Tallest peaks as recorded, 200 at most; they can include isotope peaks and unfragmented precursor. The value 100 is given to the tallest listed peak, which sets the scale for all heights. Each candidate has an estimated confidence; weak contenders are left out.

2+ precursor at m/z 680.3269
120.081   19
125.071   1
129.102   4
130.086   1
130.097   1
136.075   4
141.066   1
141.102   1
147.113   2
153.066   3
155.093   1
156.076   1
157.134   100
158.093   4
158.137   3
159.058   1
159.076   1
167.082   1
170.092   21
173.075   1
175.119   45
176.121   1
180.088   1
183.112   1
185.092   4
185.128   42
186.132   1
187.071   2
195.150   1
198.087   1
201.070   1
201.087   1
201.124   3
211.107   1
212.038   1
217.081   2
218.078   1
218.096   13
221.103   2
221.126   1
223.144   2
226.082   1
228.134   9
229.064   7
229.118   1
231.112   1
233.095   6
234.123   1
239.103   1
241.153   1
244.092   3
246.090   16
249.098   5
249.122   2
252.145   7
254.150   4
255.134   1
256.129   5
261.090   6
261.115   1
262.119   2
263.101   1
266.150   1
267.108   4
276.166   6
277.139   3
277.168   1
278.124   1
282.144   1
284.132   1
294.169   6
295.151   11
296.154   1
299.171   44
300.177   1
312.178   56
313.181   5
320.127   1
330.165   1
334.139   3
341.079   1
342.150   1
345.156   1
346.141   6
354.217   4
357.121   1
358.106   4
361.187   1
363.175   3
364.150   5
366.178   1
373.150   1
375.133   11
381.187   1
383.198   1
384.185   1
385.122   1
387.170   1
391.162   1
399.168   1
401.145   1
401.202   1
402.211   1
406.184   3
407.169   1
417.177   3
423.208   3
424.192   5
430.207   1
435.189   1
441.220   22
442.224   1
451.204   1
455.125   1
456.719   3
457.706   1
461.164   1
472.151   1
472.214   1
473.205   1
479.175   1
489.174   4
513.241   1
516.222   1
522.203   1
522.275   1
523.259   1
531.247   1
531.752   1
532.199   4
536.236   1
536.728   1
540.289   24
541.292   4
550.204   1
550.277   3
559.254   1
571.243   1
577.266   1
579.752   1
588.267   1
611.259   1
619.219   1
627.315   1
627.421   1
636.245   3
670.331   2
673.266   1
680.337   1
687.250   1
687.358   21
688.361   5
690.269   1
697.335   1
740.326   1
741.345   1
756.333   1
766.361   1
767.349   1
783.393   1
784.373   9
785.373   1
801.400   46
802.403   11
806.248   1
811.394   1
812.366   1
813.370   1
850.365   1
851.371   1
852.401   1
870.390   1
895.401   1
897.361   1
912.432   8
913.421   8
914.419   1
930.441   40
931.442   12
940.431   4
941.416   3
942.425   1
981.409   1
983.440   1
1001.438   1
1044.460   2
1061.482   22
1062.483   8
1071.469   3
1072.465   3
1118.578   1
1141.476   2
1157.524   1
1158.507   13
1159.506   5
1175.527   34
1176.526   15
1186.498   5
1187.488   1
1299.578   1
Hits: {"AINMENFVEHR": "99%"}
PTMs: none
Molecular formula: C58H90N18O18S
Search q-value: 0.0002
Protein match: Pyruvate ferredoxin/flavodoxin oxidoreductase family protein (TDE_0665, Q73PY0)
Location: 775-785
Neutral mass: 1358.639 Da
Order taken from the database: A1-I2
Fragment assignments: 120.081 [imm(F)]; 157.134 [a2]; 158.093 [y1-17]; 158.137 [a2 13C]; 175.119 [y1]; 176.121 [y1 13C]; 185.128 [b2]; 186.132 [b2 13C]; 201.124 [VE-28 internal]; 211.107 [VE-18 internal]; 218.096 [NM-28 internal]; 226.082 [EN-18 internal]; 228.134 [IN internal]; 229.118 [VE internal]; 233.095 [ME-28 internal]; 234.123 [NF-28 internal]; 244.092 [EN internal]; 246.090 [NM internal]; 249.098 [EH-18 internal]; 261.090 [ME internal]; 262.119 [NF internal]; 267.108 [EH internal]; 282.144 [b3-17]; 294.169 [y2-18]; 295.151 [y2-17]; 296.154 [y2-17 13C]; 299.171 [b3]; 300.177 [b3 13C]; 312.178 [y2]; 313.181 [y2 13C]; 357.121 [NME-18 internal]; 361.187 [NFV internal]; 366.178 [VEH internal]; 373.150 [ENF-18 internal]; 375.133 [NME internal]; 391.162 [ENF internal]; 401.202 [y6^2]; 423.208 [y3-18]; 424.192 [y3-17]; 430.207 [b4]; 441.220 [y3]; 442.224 [y3 13C]; 456.719 [y7-18^2]; 489.174 [NMEN internal]; 522.203 [MENF internal]; 522.275 [y4-18]; 523.259 [y4-17]; 531.247 [y8^2]; 531.752 [y8^2 13C]; 540.289 [y4]; 541.292 [y4 13C]; 559.254 [b5]; 579.752 [y9-17^2]; 588.267 [y9^2]; 670.331 [y5-17]; 687.358 [y5]; 688.361 [y5 13C]; 783.393 [y6-18]; 784.373 [y6-17]; 785.373 [y6-17 13C]; 801.400 [y6]; 802.403 [y6 13C]; 912.432 [y7-18]; 913.421 [y7-17]; 914.419 [y7-17 13C]; 930.441 [y7]; 931.442 [y7 13C]; 1044.460 [y8-17]; 1061.482 [y8]; 1062.483 [y8 13C]; 1157.524 [y9-18]; 1158.507 [y9-17]; 1159.506 [y9-17 13C]; 1175.527 [y9]; 1176.526 [y9 13C]

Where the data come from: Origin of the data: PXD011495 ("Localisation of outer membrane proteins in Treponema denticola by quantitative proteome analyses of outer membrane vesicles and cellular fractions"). The sample originates from Treponema denticola ATCC 35405. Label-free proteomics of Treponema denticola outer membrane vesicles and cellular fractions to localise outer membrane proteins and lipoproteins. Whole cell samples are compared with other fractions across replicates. Experimental condition: strain: ATCC 35405. For digestion, trypsin was used. Recorded on Q Exactive.